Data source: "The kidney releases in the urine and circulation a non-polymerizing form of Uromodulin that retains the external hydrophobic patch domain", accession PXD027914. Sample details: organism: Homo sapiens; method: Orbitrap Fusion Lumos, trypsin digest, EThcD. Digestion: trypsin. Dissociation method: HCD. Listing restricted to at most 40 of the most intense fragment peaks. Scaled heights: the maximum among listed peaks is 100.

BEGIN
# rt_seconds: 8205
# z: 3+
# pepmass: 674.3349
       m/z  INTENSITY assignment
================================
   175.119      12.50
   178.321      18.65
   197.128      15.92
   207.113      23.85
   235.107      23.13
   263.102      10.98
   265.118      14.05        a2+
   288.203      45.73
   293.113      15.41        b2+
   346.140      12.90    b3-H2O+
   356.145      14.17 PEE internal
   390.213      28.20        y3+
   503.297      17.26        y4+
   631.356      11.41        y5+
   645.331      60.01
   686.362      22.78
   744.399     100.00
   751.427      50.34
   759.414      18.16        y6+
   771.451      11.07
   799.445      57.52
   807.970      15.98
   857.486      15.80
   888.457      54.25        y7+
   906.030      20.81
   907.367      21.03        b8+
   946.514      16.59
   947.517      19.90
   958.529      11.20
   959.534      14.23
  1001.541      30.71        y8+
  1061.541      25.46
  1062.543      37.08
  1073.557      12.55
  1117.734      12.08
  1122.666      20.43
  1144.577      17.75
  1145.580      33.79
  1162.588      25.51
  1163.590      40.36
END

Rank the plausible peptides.
YEATSPEELLEQQIGWK
Match confidence: almost certain, 99%
Likely co-fragmented peptide: DGFRPIIFDTIVNQDIR (3+), giving 175.119: y1+, 288.203: y2+, 645.331: y5+, 686.362: b6+, 744.399: y6+, 799.445: b7+, 857.486: y7+, 946.514: b8+, 958.529: y8+, 1061.541: b9+, 1073.557: y9+, 1162.588: b10+